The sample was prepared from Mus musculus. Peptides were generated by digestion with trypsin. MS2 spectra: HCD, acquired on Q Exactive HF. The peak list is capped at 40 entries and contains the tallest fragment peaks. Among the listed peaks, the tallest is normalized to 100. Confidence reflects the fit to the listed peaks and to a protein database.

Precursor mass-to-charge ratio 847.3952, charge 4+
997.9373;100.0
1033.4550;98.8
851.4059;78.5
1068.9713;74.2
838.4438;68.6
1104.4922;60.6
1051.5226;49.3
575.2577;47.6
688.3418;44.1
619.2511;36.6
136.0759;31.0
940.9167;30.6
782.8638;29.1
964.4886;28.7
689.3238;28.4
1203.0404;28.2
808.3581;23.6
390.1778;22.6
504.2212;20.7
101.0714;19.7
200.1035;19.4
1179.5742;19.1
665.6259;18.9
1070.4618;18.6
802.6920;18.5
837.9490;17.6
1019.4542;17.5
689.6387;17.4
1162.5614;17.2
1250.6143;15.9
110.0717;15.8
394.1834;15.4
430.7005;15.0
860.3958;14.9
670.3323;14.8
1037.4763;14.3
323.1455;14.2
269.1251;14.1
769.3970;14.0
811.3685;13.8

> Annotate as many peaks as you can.
390.1778: y3 +HAY
575.2577: y5 +AN
688.3418: y6 +I
851.4059: y7 +Y
964.4886: y8 +L
1051.5226: y9 +S
1179.5742: y10 +Q
1250.6143: y11 +A
504.2212: b4
619.2511: b5 +N(deam)
860.3958: b8 +GLA
430.7005: b8²⁺
782.8638: b14²⁺
811.3685: b15²⁺ +G
940.9167: b18²⁺ +SGD
997.9373: b20²⁺ +GG
665.6259: b20³⁺
1033.4550: b21²⁺ +A
1068.9713: b22²⁺ +A
1104.4922: b23²⁺ +A
808.3581: b25³⁺ +QS
1162.5614: y10-NH3
1203.0404: b25-H2O²⁺
200.1035: internal AQ
323.1455: internal ANH
394.1834: internal ANHA
101.0714: imm Q
110.0717: imm H
136.0759: imm Y

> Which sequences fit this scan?
RAEM(ox)N(deam)GLAAQGRYEGSGDGGAAAQSLYIANHAY [95%]

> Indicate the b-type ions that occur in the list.
b4, b5, b8, b14, b15, b18, b20, b21, b22, b23 and b25.

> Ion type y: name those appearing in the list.
y3, y5, y6, y7, y8, y9, y10 and y11.

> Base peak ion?
Peak at m/z 997.9373, assigned b20²⁺: the first 20 residues (RAEMNGLAAQGRYEGSGDGG), charge 2+.

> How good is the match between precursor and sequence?
m/z calculated: 847.3918. Resulting error: +4.0 ppm.